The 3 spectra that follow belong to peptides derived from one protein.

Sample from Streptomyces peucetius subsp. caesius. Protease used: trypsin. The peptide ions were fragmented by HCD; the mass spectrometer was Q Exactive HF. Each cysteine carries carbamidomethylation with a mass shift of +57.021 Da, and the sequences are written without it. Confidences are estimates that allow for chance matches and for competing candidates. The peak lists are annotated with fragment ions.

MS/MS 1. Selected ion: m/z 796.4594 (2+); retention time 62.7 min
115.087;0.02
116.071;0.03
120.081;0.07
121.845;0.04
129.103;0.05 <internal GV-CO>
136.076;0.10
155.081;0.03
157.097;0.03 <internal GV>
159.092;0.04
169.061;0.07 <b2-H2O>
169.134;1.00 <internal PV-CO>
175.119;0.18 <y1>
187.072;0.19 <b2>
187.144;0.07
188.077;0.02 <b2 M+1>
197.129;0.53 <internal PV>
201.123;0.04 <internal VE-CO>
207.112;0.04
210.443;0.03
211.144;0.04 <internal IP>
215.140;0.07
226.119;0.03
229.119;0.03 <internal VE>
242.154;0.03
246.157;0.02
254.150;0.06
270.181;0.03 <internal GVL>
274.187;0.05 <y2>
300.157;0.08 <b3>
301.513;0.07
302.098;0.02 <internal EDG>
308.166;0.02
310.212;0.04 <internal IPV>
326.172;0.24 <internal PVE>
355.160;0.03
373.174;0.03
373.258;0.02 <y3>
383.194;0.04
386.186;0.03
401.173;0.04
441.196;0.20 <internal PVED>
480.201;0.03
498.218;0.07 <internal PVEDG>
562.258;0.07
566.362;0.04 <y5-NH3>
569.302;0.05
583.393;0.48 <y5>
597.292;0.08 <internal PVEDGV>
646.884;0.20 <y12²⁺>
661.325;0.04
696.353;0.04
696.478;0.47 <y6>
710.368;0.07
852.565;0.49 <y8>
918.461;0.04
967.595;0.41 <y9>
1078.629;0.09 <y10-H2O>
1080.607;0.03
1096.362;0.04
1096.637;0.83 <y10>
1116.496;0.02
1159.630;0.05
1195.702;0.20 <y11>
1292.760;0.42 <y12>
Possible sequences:
1) EGIPVEDGVLPLVVR, probability 99%

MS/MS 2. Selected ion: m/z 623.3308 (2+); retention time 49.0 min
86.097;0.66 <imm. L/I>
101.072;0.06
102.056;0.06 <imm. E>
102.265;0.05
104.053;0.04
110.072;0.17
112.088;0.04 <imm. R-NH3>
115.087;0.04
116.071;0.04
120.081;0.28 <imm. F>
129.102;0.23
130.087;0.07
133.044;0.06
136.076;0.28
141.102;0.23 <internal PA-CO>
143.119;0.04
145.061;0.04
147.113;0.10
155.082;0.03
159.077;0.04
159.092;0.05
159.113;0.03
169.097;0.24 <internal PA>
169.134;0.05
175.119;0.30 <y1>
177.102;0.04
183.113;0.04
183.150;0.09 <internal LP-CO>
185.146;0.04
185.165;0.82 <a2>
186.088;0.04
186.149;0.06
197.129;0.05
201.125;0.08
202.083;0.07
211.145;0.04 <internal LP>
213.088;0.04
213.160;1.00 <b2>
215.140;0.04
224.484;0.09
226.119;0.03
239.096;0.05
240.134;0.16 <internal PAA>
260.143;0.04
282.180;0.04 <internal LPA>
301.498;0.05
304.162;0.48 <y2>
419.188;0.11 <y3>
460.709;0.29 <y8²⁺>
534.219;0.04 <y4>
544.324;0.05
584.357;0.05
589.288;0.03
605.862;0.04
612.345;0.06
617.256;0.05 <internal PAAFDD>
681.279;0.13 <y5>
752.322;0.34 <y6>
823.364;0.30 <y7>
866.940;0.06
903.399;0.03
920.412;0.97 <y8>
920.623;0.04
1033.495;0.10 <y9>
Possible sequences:
1) VLLPAAFDDER, probability 99%

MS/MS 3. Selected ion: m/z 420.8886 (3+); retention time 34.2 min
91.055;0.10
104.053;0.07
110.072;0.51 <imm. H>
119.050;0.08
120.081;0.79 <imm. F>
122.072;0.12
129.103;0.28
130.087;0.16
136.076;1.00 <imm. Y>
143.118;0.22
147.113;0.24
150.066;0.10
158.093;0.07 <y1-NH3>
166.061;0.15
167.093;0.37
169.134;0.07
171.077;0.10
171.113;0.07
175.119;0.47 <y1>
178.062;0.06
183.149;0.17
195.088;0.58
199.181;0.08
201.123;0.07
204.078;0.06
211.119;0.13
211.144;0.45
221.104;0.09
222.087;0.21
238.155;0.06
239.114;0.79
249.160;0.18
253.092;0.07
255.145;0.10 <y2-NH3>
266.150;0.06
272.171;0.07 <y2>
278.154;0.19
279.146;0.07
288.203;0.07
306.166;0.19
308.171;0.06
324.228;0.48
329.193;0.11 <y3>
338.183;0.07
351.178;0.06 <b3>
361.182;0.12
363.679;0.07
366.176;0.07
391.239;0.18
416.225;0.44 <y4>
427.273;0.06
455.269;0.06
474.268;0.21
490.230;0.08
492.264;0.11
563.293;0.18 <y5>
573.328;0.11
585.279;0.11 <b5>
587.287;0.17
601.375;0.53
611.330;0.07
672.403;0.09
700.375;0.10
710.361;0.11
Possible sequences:
1) VNHAYLFSGPR, probability 99%

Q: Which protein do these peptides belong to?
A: DNA polymerase III subunit gamma/tau (dnaX, A0ABY6I7Y9).

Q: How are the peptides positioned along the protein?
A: VNHAYLFSGPR (37-47), EGIPVEDGVLPLVVR (196-210), VLLPAAFDDER (363-373).

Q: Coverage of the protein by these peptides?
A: That is 37 of 773 residues, so 5%.